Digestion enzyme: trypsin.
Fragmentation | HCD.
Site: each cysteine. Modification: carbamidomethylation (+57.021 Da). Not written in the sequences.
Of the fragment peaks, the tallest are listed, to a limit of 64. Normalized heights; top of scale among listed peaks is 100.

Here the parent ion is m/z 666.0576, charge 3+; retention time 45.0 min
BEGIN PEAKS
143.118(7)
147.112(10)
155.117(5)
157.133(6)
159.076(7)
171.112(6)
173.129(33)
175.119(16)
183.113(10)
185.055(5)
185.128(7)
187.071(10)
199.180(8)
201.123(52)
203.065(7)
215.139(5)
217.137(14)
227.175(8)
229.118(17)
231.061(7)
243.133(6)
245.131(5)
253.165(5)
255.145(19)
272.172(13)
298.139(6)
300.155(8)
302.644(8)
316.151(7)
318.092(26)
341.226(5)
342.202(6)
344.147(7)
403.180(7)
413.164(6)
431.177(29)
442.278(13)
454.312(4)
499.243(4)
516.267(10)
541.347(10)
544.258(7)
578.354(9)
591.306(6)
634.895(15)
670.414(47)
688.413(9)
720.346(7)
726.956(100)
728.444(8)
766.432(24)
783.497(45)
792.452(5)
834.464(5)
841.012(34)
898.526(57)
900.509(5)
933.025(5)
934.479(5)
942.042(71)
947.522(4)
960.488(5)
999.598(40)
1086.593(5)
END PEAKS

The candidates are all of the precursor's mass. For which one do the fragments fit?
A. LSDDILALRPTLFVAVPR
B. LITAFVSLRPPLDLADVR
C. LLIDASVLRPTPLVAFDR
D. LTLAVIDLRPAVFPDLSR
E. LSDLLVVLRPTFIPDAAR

Which one? A, LSDDILALRPTLFVAVPR.

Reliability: firm
Assignments:
175.119  y1
272.172  y2
442.278  y4
541.347  y5
688.413  y6
999.598  y9
578.354  y10++
634.895  y11++
670.414  y12++
726.956  y13++
783.497  y14++
841.012  y15++
898.526  y16++
942.042  y17++
201.123  b2
316.151  b3
431.177  b4
544.258  b5
255.145  y2-NH3
183.113  b2-H2O
298.139  b3-H2O
413.164  b4-H2O
173.129  a2
403.180  a4
516.267  a5
143.118  int(VA-CO)
157.133  int(LA-CO)
171.112  int(VA)
185.055  int(SD-H2O)
185.128  int(LA)
199.180  int(IL-CO)
203.065  int(SD)
215.139  int(TL)
227.175  int(IL)
229.118  int(DI)
231.061  int(DD)
318.092  int(SDD)
342.202  int(DIL)
344.147  int(DDI)
454.312  int(LALR)